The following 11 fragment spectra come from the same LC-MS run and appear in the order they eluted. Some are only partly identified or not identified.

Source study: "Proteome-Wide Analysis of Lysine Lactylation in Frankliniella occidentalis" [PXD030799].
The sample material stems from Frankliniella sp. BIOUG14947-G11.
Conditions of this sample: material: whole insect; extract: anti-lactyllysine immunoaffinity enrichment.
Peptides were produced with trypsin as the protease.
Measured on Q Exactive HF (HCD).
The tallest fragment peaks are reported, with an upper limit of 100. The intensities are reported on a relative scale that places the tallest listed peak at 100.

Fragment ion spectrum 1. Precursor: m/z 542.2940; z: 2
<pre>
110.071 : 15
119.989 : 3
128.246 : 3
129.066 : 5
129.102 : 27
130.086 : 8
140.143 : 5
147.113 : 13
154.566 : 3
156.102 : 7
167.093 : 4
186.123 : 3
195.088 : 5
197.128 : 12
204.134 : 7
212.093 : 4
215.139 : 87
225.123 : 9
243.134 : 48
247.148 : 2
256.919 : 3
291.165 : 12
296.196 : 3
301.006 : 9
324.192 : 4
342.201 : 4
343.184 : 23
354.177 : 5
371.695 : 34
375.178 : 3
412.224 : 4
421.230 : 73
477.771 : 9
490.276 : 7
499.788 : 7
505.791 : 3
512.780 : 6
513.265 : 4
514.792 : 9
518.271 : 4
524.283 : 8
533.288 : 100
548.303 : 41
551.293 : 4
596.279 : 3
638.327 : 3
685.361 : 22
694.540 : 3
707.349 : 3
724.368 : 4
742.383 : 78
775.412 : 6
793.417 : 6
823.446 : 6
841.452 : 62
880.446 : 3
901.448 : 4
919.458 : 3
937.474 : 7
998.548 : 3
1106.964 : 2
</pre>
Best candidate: EIVGHGK(lac)SGK
ID confidence: 0.90
Competing matches: none
Modifications: lactylation on K7; Chemical formula: C46H78N14O16; Intensity explained: 84%; From protein: Cytochrome c oxidase subunit 4 (LOC113204162, A0A6J1S1U7)
Fragment assignments:
- immonium H, 110.071
- y1-H2O, 129.102
- y1-NH3, 130.086
- y1, 147.113
- internal GH-CO, 167.093
- y2-H2O, 186.123
- internal GH, 195.088
- y2, 204.134
- a2, 215.139
- b2-H2O, 225.123
- b2, 243.134
- y3, 291.165
- b3-H2O, 324.192
- b3, 342.201
- y6++, 343.184
- y7++, 371.695
- y8-H2O++, 412.224
- y8++, 421.230
- y9++, 477.771
- b5-H2O, 518.271
- precursor-H2O++, 533.288
- y5, 548.303
- y6, 685.361
- y7-H2O, 724.368
- y7, 742.383
- b7-H2O, 775.412
- b7, 793.417
- y8-H2O, 823.446
- y8, 841.452
- b8, 880.446
- b9-H2O, 919.458
- b9, 937.474

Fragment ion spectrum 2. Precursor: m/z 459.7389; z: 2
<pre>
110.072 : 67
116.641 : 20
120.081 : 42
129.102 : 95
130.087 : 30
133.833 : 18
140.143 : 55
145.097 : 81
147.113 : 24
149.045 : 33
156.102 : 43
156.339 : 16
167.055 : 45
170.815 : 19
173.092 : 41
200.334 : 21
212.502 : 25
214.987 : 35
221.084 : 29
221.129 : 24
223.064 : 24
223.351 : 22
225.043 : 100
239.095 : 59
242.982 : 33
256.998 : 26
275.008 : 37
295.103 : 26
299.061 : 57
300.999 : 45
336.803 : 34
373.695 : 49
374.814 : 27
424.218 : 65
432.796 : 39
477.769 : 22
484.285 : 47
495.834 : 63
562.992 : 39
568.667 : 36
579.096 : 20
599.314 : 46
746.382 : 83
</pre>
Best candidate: ATFDK(lac)HK
ID confidence: 0.90
Competing matches: none
Modifications: lactylation on K5; Chemical formula: C41H63N11O13; Intensity explained: 38%; From protein: NADH dehydrogenase [ubiquinone] 1 beta subcomplex subunit 9 (LOC113213785, A0A6J1T6B0)
Fragment assignments:
- immonium H, 110.072
- immonium F, 120.081
- y1-H2O, 129.102
- y1-NH3, 130.087
- a2, 145.097
- y1, 147.113
- b2, 173.092
- y5++, 373.695
- y6++, 424.218
- y3, 484.285
- y4, 599.314
- y5, 746.382

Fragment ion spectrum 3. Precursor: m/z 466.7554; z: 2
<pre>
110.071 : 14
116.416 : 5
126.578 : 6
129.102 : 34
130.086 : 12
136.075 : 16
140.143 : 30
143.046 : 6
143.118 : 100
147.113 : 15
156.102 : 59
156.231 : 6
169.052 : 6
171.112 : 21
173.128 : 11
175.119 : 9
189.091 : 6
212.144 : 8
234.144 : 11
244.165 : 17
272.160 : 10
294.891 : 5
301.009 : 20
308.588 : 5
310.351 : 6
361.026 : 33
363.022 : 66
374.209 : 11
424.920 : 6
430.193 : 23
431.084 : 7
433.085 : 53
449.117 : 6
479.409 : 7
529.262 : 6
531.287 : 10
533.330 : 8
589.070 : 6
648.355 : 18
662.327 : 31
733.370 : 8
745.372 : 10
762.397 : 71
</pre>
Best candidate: GINDK(lac)VSK
ID confidence: 0.90
Competing matches: none
Modifications: lactylation on K5; Chemical formula: C39H69N11O15; Intensity explained: 40%
Fragment assignments:
- y1-H2O, 129.102
- y1-NH3, 130.086
- a2, 143.118
- y1, 147.113
- b2, 171.112
- y2, 234.144
- internal NDK(lac), 430.193
- internal NDK(lac)V, 529.262
- y4, 533.330
- y5, 648.355
- y6-NH3, 745.372
- y6, 762.397

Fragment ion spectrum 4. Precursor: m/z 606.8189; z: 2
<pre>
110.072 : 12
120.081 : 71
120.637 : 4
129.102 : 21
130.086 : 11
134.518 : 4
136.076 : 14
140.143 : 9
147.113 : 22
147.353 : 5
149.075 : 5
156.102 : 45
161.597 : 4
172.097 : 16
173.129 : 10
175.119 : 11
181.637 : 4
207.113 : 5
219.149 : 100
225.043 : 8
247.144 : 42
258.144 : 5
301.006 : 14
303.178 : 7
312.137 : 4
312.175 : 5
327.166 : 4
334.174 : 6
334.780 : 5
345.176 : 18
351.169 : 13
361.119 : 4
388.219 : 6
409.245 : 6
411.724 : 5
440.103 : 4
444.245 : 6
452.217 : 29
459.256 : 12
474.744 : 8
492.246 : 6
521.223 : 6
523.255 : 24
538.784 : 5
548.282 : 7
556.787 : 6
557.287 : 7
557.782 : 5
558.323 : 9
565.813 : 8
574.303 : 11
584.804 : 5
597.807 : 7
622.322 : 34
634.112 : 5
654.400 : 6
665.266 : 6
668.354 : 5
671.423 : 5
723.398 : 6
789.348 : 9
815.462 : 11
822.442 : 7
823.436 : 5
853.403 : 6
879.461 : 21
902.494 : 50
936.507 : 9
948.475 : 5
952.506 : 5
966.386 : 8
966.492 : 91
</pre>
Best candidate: VFSGK(lac)VATGM(ox)K
ID confidence: 0.90
Competing matches: none
Modifications: lactylation on K5 and oxidation on M10; Chemical formula: C53H89N13O17S; Intensity explained: 67%; From protein: Translation elongation factor 2 (LOC113213389, A0A6J1T4J1)
Fragment assignments:
- immonium F, 120.081
- y1-H2O, 129.102
- y1-NH3, 130.086
- y1, 147.113
- a2, 219.149
- b2, 247.144
- internal GK(lac), 258.144
- internal SGK(lac)-H2O, 327.166
- b3, 334.174
- internal SGK(lac), 345.176
- y3, 351.169
- y4-CH4SO, 388.219
- y7++, 411.724
- internal SGK(lac)V, 444.245
- y4, 452.217
- y5-CH4SO, 459.256
- y9-H2O++, 474.744
- internal FSGK(lac), 492.246
- y5, 523.255
- y10-H2O++, 548.282
- y10++, 557.287
- y6-CH4SO, 558.323
- precursor-H2O++, 597.807
- y6, 622.322
- y8-CH4SO, 815.462
- y7, 822.442
- y8, 879.461
- y9-CH4SO, 902.494
- y9-H2O, 948.475
- y9, 966.492

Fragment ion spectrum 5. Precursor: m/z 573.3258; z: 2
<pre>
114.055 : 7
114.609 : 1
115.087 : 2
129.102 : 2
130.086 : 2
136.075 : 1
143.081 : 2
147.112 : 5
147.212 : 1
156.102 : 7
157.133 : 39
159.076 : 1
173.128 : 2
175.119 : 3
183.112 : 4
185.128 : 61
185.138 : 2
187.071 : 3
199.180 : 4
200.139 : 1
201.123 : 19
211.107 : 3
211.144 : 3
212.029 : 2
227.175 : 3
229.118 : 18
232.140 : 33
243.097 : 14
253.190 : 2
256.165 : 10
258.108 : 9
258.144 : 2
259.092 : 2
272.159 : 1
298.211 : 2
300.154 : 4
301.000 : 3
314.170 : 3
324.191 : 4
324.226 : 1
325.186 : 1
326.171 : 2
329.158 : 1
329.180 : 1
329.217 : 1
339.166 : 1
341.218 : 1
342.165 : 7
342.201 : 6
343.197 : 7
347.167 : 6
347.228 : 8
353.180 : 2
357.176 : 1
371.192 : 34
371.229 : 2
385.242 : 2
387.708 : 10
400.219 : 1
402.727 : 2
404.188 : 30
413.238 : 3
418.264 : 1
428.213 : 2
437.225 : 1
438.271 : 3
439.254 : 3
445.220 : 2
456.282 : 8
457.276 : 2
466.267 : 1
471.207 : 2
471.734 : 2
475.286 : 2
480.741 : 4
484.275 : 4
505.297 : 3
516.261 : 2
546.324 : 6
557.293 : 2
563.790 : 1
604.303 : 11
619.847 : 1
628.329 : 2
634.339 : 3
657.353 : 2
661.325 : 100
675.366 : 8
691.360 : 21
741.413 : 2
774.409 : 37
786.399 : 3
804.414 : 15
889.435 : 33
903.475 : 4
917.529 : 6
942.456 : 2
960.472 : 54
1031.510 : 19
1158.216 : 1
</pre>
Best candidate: EVILGESAK(lac)K
ID confidence: 0.40
Competing matches: none
Fragment assignments:
- y1-H2O, 129.102
- y1-NH3, 130.086
- y1, 147.112
- a2, 201.123
- b2-H2O, 211.107
- b2, 229.118
- b3-H2O, 324.191
- y2-H2O, 329.217
- b3, 342.201
- y2, 347.228
- y7++, 402.727
- y3, 418.264
- y4, 505.297
- y5, 634.339
- y6, 691.360
- y8, 917.529

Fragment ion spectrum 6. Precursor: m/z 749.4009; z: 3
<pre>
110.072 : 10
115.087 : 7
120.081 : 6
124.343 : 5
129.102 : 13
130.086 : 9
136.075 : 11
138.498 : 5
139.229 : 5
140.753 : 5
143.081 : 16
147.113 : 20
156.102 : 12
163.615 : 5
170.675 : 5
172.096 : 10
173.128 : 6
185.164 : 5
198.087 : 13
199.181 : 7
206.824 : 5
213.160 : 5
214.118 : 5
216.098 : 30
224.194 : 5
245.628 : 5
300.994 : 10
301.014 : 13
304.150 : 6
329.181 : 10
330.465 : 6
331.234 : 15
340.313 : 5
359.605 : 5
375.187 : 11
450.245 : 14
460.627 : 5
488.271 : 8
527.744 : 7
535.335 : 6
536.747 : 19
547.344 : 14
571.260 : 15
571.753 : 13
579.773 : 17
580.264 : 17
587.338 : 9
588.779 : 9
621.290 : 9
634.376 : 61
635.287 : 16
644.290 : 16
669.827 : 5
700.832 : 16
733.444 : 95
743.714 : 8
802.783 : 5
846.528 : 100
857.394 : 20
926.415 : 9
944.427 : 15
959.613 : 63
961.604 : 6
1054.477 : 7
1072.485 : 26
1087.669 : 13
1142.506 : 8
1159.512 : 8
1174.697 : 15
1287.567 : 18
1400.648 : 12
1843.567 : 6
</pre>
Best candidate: AAAVHPM(ox)YSQSQLLVSK(hib)ALK at M+2
ID confidence: 0.90
Competing matches: none
Modifications: oxidation on M7 and hydroxyisobutyrylation on K17; Chemical formula: C100H166N26O30S; Intensity explained: 35%; From protein: Vitellogenin-1-like (LOC127748935, A0A9C6TUZ5)
Fragment assignments:
- immonium H, 110.072
- a2, 115.087
- y1-H2O, 129.102
- y1-NH3, 130.086
- immonium Y, 136.075
- b2, 143.081
- y1, 147.113
- b3, 214.118
- internal SQL, 329.181
- y3, 331.234
- b5, 450.245
- b10-H2O++, 527.744
- b10++, 536.747
- b11-H2O++, 571.260
- b11-NH3++, 571.753
- b11++, 580.264
- b12-H2O++, 635.287
- b12++, 644.290
- b13++, 700.832
- b8, 857.394
- b9-H2O, 926.415
- b9, 944.427
- b10-H2O, 1054.477
- b10, 1072.485
- b11, 1159.512
- b12, 1287.567
- b13, 1400.648

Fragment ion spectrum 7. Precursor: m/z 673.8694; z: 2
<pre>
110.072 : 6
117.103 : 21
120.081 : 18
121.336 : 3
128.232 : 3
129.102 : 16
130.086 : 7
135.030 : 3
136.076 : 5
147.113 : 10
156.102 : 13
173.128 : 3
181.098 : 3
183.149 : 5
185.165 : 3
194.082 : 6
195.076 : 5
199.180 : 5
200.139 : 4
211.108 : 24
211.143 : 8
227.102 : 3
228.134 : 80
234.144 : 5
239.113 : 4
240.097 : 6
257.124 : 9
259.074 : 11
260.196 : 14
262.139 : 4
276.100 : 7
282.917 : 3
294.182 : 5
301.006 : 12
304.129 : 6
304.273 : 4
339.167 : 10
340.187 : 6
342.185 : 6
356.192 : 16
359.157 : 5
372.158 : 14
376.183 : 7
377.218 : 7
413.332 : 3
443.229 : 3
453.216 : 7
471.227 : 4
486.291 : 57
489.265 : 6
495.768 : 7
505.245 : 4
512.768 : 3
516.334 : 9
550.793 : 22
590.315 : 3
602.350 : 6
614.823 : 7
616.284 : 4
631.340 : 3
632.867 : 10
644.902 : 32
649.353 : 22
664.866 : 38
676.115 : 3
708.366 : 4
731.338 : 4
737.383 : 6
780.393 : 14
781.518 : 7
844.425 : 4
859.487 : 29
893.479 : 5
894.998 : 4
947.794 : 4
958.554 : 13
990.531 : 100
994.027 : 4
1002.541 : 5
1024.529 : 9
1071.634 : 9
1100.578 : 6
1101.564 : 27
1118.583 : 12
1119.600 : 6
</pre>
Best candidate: QM(ox)LVGK(lac)LLNDK
ID confidence: 0.90
Competing matches: none
Modifications: oxidation on M2 and lactylation on K6; Chemical formula: C58H103N15O19S; Intensity explained: 20%
Fragment assignments:
- y1-H2O, 129.102
- y1-NH3, 130.086
- y1, 147.113
- b2-NH3, 259.074
- y2, 262.139
- b2, 276.100
- y3-NH3, 359.157
- b3-NH3, 372.158
- y3, 376.183
- b4-NH3, 471.227
- y4, 489.265
- y5, 602.350
- precursor-H2O++, 664.866
- y7, 859.487
- y8, 958.554
- y9, 1071.634
Apparently also in the isolation window: VQQPLMYPELK/2 at m/z 673.36, with b2 228.134, y2 260.196, b3 356.192, y4 486.291, y5 649.353, y6 780.393, y7 893.479, y8 990.531, y9 1118.583

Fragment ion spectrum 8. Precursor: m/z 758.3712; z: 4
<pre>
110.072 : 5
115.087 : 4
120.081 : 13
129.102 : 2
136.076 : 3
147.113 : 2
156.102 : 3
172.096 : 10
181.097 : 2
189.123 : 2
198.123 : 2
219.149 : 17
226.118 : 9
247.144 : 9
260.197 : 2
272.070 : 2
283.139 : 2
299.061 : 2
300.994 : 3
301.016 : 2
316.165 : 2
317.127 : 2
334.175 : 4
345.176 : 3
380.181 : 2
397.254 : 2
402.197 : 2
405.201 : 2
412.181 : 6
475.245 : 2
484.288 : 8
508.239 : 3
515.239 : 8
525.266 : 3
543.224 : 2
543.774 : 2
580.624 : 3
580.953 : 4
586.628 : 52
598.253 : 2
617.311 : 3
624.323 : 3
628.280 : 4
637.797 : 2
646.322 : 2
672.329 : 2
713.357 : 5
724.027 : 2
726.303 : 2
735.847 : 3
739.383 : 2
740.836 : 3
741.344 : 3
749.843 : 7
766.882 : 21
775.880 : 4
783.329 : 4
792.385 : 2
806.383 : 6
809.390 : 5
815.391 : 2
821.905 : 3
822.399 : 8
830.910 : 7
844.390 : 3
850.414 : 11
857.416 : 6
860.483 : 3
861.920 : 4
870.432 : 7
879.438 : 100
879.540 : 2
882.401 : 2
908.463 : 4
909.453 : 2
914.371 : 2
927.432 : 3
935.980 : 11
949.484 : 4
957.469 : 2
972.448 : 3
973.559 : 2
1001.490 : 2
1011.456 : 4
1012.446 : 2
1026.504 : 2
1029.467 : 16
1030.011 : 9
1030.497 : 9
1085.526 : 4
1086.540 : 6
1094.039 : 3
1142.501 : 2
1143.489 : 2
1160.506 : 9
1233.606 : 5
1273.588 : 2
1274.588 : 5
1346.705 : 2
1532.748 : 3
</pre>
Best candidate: FVSM(ox)YK(lac)QGMLPQGEIFHVHNDSHLK
ID confidence: 0.75
Competing matches: none
Fragment assignments:
- immonium H, 110.072
- immonium F, 120.081
- y1-H2O, 129.102
- immonium Y, 136.076
- y1, 147.113
- internal PQ-CO, 198.123
- a2, 219.149
- internal PQ, 226.118
- b2, 247.144
- y2, 260.197
- internal PQG, 283.139
- b3-H2O, 316.165
- internal QGM, 317.127
- b3, 334.175
- y3, 397.254
- internal PQGE, 412.181
- y8++, 475.245
- y4, 484.288
- b8++, 515.239
- internal PQGEI, 525.266
- y9++, 543.774
- y15+++, 586.628
- internal SM(ox)YK(lac), 598.253
- y10++, 617.311
- y16+++, 624.323
- internal PQGEIF, 672.329
- y6, 713.357
- b12-NH3++, 741.344
- y13++, 766.882
- y14-H2O++, 821.905
- y14-NH3++, 822.399
- y14++, 830.910
- b6, 844.390
- y7, 850.414
- y15-H2O++, 870.432
- y15++, 879.438
- y16++, 935.980
- y8, 949.484
- b7, 972.448
- y17++, 1001.490
- b8-H2O, 1011.456
- b8-NH3, 1012.446
- b8, 1029.467
- y18++, 1030.011
- y19-NH3++, 1085.526
- y9, 1086.540
- y19++, 1094.039
- b9-H2O, 1142.501
- b9-NH3, 1143.489
- b9, 1160.506
- y10, 1233.606
- b10, 1273.588
- y11, 1346.705
- y13, 1532.748

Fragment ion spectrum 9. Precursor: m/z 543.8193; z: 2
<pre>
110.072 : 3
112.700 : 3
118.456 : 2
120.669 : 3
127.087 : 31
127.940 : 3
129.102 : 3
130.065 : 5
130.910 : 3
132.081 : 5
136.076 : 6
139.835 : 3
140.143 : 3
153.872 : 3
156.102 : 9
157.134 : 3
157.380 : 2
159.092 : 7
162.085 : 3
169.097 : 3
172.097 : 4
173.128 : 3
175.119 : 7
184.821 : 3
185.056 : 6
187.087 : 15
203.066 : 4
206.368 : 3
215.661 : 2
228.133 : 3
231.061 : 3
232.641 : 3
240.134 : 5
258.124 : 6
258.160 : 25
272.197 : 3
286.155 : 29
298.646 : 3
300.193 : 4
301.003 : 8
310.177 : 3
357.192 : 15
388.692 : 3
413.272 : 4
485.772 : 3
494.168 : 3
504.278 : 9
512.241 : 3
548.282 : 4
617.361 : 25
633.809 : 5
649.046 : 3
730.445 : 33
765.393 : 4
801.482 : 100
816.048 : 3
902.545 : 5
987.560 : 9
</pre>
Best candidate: VWAIIK(lac)ER
ID confidence: 0.90
Competing matches: none
Modifications: lactylation on K6; Chemical formula: C51H83N13O13; Intensity explained: 57%
Fragment assignments:
- immonium W, 159.092
- y1, 175.119
- internal WA, 258.124
- a2, 258.160
- b2, 286.155
- b3, 357.192
- y7-NH3++, 485.772
- y3, 504.278
- y4, 617.361
- y5, 730.445
- y6, 801.482
- y7, 987.560

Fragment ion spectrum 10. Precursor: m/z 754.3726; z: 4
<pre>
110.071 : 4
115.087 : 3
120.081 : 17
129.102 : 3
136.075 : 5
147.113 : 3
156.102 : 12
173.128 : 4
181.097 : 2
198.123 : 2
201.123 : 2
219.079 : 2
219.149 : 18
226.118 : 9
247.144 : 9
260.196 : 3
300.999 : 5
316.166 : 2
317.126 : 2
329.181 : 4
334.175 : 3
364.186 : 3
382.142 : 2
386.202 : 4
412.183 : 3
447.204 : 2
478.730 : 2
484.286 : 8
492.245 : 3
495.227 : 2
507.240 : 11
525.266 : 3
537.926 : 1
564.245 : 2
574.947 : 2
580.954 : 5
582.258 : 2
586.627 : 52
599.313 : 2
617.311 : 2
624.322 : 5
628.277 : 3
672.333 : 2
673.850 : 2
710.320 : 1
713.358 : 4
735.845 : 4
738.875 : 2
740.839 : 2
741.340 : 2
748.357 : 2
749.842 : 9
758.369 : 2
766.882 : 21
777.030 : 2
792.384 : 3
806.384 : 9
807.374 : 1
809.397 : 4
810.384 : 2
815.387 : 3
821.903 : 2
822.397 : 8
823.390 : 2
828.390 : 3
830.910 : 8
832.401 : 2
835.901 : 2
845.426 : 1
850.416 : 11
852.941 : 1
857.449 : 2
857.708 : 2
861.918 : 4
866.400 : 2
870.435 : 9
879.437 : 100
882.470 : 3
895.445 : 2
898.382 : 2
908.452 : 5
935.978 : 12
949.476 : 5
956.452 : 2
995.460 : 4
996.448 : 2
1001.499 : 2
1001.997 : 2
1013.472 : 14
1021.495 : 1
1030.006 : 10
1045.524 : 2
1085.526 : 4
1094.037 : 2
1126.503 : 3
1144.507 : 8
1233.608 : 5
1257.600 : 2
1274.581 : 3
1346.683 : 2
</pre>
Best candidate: FVSMYK(lac)QGMLPQGEIFHVHNDSHLK
ID confidence: 0.90
Competing matches: none
Modifications: lactylation on K6; Chemical formula: C136H204N36O38S2; Intensity explained: 80%; From protein: Basic juvenile hormone-suppressible protein 2-like (LOC113216224, A0A9C6U9M6)
Fragment assignments:
- immonium H, 110.071
- immonium F, 120.081
- y1-H2O, 129.102
- immonium Y, 136.075
- y1, 147.113
- internal PQ-CO, 198.123
- internal SM, 219.079
- a2, 219.149
- internal PQ, 226.118
- b2, 247.144
- y2, 260.196
- b3-H2O, 316.166
- internal QGM, 317.126
- internal K(lac)Q, 329.181
- b3, 334.175
- internal YK(lac), 364.186
- internal SMY, 382.142
- internal K(lac)QG, 386.202
- internal PQGE, 412.183
- b4-H2O, 447.204
- b7++, 478.730
- y4, 484.286
- internal YK(lac)Q, 492.245
- internal MYK(lac), 495.227
- b8++, 507.240
- internal PQGEI, 525.266
- b9-NH3++, 564.245
- internal SMYK(lac), 582.258
- y15+++, 586.627
- y5, 599.313
- y10++, 617.311
- y16+++, 624.322
- b5, 628.277
- internal PQGEIF, 672.333
- y11++, 673.850
- y6, 713.358
- y13-NH3++, 758.369
- y13++, 766.882
- b6-H2O, 810.384
- y14-H2O++, 821.903
- y14-NH3++, 822.397
- b6, 828.390
- y14++, 830.910
- y7-H2O, 832.401
- y7, 850.416
- y15-H2O++, 870.435
- y15++, 879.437
- y16++, 935.978
- y8, 949.476
- b7, 956.452
- b8-H2O, 995.460
- b8-NH3, 996.448
- y17++, 1001.499
- y17++ 13C, 1001.997
- b8, 1013.472
- y18-NH3++, 1021.495
- y18++, 1030.006
- y19-NH3++, 1085.526
- y19++, 1094.037
- b9-H2O, 1126.503
- b9, 1144.507
- y10, 1233.608
- b10, 1257.600
- y11, 1346.683

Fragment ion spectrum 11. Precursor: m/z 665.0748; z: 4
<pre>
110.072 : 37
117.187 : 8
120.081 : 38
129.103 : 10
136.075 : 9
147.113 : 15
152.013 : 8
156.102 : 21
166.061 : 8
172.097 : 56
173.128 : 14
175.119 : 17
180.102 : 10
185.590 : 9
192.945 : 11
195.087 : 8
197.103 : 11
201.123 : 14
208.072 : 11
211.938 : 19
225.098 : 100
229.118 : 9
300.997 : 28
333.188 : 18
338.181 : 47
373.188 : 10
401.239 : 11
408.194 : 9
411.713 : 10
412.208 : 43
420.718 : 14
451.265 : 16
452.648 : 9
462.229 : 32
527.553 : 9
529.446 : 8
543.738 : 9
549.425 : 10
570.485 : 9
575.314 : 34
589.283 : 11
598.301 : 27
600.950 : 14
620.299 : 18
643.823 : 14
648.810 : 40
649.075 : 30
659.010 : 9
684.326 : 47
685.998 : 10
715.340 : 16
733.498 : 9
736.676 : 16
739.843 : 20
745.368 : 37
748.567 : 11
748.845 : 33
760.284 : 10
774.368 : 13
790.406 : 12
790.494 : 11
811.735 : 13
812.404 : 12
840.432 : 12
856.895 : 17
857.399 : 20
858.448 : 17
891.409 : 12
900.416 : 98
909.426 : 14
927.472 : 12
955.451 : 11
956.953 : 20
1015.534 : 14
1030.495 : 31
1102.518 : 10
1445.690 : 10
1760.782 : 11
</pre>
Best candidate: SHLLM(ox)FLSK(hib)EAGHFDQHLESAR at M+2
ID confidence: 0.90
Competing matches: none
Modifications: oxidation on M5 and hydroxyisobutyrylation on K9; Chemical formula: C117H179N33O36S; Intensity explained: 50%; From protein: Protein disulfide-isomerase (LOC113202737, A0A6J1RV84)
Fragment assignments:
- immonium H, 110.072
- immonium F, 120.081
- internal LS-CO, 173.128
- y1, 175.119
- internal GH, 195.087
- a2, 197.103
- internal LS, 201.123
- b2, 225.098
- y3, 333.188
- b3, 338.181
- b6++, 373.188
- internal LM(ox)F, 408.194
- y7-H2O++, 411.713
- y7-NH3++, 412.208
- y7++, 420.718
- b4, 451.265
- y4, 462.229
- y5, 575.314
- b5, 598.301
- y10++, 620.299
- y11++, 648.810
- y12++, 684.326
- y13-H2O++, 739.843
- b6, 745.368
- y13++, 748.845
- y7, 840.432
- b7, 858.448
- b8-H2O, 927.472
- y8, 955.451
- y9, 1102.518